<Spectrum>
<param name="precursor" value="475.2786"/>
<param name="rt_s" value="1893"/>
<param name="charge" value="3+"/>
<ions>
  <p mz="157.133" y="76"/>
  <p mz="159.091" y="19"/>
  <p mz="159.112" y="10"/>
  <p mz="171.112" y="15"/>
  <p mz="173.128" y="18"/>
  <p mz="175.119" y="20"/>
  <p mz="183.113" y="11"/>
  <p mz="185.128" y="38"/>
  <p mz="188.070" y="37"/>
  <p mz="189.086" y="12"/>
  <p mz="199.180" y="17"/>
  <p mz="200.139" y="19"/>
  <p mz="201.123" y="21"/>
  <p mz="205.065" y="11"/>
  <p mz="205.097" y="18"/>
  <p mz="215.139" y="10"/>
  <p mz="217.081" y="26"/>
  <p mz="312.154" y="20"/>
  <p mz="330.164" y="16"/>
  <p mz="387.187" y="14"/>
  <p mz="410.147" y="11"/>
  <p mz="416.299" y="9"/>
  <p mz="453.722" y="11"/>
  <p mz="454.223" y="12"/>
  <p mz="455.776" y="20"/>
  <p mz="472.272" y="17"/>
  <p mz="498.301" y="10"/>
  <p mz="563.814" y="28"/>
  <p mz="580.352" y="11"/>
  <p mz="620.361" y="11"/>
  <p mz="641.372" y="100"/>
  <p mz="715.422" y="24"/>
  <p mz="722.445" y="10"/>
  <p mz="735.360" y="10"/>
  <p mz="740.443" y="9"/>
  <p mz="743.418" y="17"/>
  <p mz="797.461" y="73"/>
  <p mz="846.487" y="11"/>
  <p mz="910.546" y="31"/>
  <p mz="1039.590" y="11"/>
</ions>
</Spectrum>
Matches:
* ALISELGVPRPGSK	confident, 99%
Mods: none
Elemental formula: C63H110N18O19
Monoisotopic mass: 1422.8195 Da
Bonds covered: 7 of 13
Precursor neutral mass: 1422.814 Da
Fragment annotation: 641.372 (y6), 740.443 (y7), 797.461 (y8), 910.546 (y9), 455.776 (y9^2), 1039.590 (y10), 563.814 (y11^2), 620.361 (y12^2), 185.128 (b2), 157.133 (a2), 171.112 (int(LG)), 173.128 (int(IS-28)), 183.113 (int(IS-18)), 189.086 (int(SE-28)), 201.123 (int(IS)), 217.081 (int(SE)), 312.154 (int(ISE-18)), 330.164 (int(ISE)), 387.187 (int(SELG))

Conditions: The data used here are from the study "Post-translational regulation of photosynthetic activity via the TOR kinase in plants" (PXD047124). Organism(s): Nicotiana benthamiana. The sample: material: leaf; treatment: biotin labelling; time: 2 h; extract: streptavidin enrichment of biotinylated proteins. The digesting enzyme was trypsin. The instrument was Q Exactive, and the fragmentation method was HCD.